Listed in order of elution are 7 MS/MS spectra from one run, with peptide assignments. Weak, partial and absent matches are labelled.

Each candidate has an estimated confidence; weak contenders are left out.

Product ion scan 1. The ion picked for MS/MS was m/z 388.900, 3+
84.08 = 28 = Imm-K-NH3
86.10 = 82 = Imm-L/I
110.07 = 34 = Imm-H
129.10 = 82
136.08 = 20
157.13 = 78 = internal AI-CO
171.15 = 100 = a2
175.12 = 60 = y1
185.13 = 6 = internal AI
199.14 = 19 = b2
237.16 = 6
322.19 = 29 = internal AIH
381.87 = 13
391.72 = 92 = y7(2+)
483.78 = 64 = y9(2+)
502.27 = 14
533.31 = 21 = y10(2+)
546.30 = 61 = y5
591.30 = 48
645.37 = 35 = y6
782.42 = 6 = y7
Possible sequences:
  VVAIHVAKGDR (0.99)
Explained intensity: 80%
Bond coverage: 6 of 10
Taxon: Pseudomonas putida

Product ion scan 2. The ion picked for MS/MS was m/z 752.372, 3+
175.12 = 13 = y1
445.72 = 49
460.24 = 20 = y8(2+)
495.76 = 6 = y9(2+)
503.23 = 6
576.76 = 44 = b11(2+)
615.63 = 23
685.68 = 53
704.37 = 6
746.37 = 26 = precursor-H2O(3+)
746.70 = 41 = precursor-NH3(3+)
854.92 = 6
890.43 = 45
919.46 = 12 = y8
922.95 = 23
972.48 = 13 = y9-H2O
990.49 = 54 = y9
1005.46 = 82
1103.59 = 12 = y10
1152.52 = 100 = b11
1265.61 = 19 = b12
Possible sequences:
  AVSIGDSHQWALATADQLESR (0.60)

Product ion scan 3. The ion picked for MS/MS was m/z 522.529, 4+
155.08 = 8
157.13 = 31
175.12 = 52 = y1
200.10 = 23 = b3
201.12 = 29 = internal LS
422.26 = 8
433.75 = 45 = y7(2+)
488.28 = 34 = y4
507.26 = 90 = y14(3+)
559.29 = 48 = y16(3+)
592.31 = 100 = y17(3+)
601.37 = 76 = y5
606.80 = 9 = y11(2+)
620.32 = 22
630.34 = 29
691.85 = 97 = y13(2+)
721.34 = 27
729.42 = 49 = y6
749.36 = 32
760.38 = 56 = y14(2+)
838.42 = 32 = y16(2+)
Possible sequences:
  AGAIVGVHGLSSGDHQIALER (0.99)
Explained intensity: 83%
Bond coverage: 11 of 20
Taxon: Pseudomonas putida

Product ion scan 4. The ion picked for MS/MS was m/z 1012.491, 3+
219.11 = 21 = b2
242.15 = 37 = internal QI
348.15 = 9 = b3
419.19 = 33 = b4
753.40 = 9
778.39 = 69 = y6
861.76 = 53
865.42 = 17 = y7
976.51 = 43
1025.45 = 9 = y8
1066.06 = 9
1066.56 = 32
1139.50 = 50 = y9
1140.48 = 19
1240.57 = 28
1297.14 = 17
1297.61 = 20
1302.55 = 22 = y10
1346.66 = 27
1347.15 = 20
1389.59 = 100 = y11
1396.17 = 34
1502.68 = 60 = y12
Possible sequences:
  FAEAIKKEYPDQILSYNC[Carbamidomethyl]SPSFNWK (0.45)
  FAEAIKKEYPDQLLSYNC[Carbamidomethyl]SPSFNWK (0.45)

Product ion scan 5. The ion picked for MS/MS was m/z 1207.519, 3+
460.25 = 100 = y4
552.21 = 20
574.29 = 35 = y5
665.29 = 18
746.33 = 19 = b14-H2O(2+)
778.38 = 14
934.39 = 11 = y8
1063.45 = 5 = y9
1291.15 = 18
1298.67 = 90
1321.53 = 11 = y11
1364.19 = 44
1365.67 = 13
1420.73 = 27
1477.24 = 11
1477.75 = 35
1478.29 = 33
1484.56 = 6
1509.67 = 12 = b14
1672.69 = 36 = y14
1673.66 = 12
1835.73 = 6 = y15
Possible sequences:
  RVDTC[Carbamidomethyl]AAEFATDTAYLYSTYEEEC[Carbamidomethyl]EANPSTR (0.90)
Explained intensity: 41%
Bond coverage: 8 of 30
Taxon: Pseudomonas putida

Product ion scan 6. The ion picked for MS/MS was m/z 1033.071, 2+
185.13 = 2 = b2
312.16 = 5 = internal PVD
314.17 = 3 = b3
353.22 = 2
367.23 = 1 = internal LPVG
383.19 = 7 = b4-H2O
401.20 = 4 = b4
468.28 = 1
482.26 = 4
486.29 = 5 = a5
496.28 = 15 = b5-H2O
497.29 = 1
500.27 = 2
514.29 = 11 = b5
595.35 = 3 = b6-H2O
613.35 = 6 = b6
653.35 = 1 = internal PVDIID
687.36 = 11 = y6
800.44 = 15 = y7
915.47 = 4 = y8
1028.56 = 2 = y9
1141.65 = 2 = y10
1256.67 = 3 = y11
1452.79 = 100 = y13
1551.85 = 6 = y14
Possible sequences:
  ALESLVPVDIIDLPVGMQR (0.99)
Explained intensity: 95%
Bond coverage: 11 of 18
Taxon: Pseudomonas putida

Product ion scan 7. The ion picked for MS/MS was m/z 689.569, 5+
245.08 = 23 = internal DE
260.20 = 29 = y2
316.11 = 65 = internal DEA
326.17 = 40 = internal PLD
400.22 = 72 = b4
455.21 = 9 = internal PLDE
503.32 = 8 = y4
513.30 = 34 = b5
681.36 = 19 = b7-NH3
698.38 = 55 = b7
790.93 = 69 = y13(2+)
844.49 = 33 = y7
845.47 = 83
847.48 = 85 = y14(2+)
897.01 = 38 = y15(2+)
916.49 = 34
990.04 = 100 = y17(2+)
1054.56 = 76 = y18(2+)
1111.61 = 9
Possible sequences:
  LTNAIGQPLDEALEGEVLSIVHHYPMIKDLK (0.90)
Explained intensity: 86%
Bond coverage: 11 of 30
Taxon: Pseudomonas putida

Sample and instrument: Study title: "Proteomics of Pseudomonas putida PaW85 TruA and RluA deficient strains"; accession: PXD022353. The sample was sourced from Pseudomonas putida KT2440. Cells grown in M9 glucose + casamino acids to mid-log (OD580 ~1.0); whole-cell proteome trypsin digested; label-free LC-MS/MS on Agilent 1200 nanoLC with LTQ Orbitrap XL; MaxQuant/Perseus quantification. Conditions of this sample: strain: PaW85 (KT2440 isogenic); material: whole cells; genotype: wild type; medium: M9 glucose + casamino acids; time: mid-log phase. The digest was prepared with trypsin. The data come from LTQ Orbitrap XL.